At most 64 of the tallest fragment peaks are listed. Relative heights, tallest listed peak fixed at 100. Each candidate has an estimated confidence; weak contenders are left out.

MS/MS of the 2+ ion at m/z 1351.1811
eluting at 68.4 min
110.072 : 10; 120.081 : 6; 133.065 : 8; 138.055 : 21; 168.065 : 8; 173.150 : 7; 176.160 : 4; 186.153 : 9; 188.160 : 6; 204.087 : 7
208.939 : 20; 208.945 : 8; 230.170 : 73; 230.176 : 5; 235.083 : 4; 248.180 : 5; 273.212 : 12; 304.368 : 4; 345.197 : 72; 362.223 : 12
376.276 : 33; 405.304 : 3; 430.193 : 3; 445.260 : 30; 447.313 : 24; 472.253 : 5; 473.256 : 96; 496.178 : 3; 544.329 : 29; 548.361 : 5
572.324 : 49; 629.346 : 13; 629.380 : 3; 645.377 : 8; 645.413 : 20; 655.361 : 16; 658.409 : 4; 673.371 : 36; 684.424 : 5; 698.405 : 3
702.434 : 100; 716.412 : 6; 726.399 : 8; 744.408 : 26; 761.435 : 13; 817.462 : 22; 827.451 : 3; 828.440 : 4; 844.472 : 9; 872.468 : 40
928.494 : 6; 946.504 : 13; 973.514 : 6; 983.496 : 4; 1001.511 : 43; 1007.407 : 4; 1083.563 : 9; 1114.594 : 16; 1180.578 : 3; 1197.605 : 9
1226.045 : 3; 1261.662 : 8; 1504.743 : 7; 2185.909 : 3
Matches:
1. (tmt)-DQVTAQEIFQDNHEDGPTAK(tmt) 0.99
Error: +2.9 ppm; Bonds covered: 18 of 19; Taxon: Homo sapiens; Observed mass: 2700.348 Da; Stretches of unproven order: Q10-D11
Annotated peaks: [(110.072, "Imm-H"), (120.081, "Imm-F"), (230.170, "tag ion"), (345.197, "b1"), (376.276, "y1"), (430.193, "int TAQE"), (445.260, "a2"), (447.313, "y2"), (473.256, "b2"), (496.178, "int DNHE"), (544.329, "a3"), (548.361, "y3"), (572.324, "b3"), (645.377, "a4"), (645.413, "y4"), (655.361, "b4-H2O"), (673.371, "b4"), (684.424, "y5-H2O"), (702.434, "y5"), (716.412, "a5"), (726.399, "b5-H2O"), (744.408, "b5"), (817.462, "y6"), (844.472, "a6"), (872.468, "b6"), (928.494, "y7-H2O"), (946.504, "y7"), (973.514, "a7"), (983.496, "b7-H2O"), (1001.511, "b7"), (1083.563, "y8"), (1114.594, "b8"), (1180.578, "y9-NH3"), (1197.605, "y9"), (1261.662, "b9"), (1504.743, "b11")]

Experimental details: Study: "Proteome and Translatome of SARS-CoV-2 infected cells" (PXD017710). organism=Homo sapiens. Experimental condition: run type: fraction series; material: cells; fraction: 2. Digestion protease: trypsin. Instrument: Q Exactive HF (fragmentation by HCD).